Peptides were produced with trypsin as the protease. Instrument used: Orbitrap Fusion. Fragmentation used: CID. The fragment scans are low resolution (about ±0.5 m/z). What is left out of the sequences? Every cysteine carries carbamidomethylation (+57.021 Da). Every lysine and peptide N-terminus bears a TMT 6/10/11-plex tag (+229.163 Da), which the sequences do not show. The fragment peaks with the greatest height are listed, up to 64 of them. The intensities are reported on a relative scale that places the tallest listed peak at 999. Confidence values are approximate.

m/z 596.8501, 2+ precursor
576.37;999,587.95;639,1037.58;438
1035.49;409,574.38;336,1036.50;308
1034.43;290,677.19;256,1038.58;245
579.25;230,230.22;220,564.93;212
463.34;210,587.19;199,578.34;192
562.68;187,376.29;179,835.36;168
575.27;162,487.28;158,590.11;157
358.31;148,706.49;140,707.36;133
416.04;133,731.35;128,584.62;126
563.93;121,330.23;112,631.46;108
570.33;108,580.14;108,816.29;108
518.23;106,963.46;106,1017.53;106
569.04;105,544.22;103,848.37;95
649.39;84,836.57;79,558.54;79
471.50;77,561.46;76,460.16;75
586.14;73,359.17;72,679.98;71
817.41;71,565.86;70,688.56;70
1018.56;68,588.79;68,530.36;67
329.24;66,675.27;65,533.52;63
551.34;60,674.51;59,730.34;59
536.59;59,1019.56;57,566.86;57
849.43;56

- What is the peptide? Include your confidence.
  GAEGSVSK [near certain, 99%]

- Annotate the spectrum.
  a2 330.23, b2 or y1-H2O 358.31, y1 376.29, y2 463.34, b3 487.28, b4 544.22, parent-H2O 2+ 587.95, y4-H2O or b5 631.46, y4 649.39, y5-H2O 688.56, y5 706.49, b6 730.34, y6 835.36

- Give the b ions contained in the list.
  b3, b4 and b6.

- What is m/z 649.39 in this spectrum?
  The peak at m/z 649.39 comes from y4, that is, the last 4 residues (SVSK), charge 1+.

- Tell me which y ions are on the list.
  y1, y2, y4, y5 and y6.